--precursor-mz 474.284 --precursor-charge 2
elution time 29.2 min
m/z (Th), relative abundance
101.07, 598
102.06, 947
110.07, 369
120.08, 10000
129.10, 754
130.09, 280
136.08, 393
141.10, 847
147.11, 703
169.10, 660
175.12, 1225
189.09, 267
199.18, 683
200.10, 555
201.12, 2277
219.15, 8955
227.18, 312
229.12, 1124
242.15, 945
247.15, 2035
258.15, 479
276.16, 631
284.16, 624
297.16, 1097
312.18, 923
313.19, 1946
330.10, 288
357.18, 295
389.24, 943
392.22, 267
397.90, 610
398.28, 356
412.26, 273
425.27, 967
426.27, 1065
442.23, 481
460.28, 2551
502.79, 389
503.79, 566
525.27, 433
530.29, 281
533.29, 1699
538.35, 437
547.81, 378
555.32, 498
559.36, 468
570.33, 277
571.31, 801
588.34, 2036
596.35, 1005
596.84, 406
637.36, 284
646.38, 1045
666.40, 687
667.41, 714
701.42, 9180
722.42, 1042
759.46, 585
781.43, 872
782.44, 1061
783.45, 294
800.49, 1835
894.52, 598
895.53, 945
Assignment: FVLQALEK
Assignment confidence: 99%
PTMs: none
Calculated mass: 946.5488 Da
Share of listed intensity explained: 62%
Bond coverage: 7 of 7
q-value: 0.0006
Stretches of unproven order: none
Fragment assignments:
- 101.07: imm. Q
- 102.06: imm. E
- 120.08: imm. F
- 129.10: y1-H2O
- 130.09: y1-NH3
- 147.11: y1
- 200.10: QA internal
- 219.15: a2
- 242.15: LQ internal
- 247.15: b2
- 258.15: y2-H2O
- 276.16: y2
- 313.19: LQA internal
- 389.24: y3
- 412.26: VLQA internal
- 442.23: QALE internal
- 460.28: y4
- 570.33: y5-H2O
- 571.31: y5-NH3
- 588.34: y5
- 701.42: y6
- 783.45: b7-H2O
- 800.49: y7
Looks chimeric with: VEPAQLDQLLHR/3 at m/z 473.60, with y1 175.12, b2 229.12, y2 312.18, y3 425.27, b5 525.27, y4 538.35, y6 781.43, y7 894.52

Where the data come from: The sample originates from Desulfofundulus sp. TPOSR. Recorded for this sample: strain: TPOSR (DSM 110707); genome: GCF_011393055.1; material: cells; treatment: lactate (20 mM) as electron donor; time: mid-exponential phase. Enzymatic digestion was performed using trypsin. Setup: Orbitrap Exploris 480, HCD.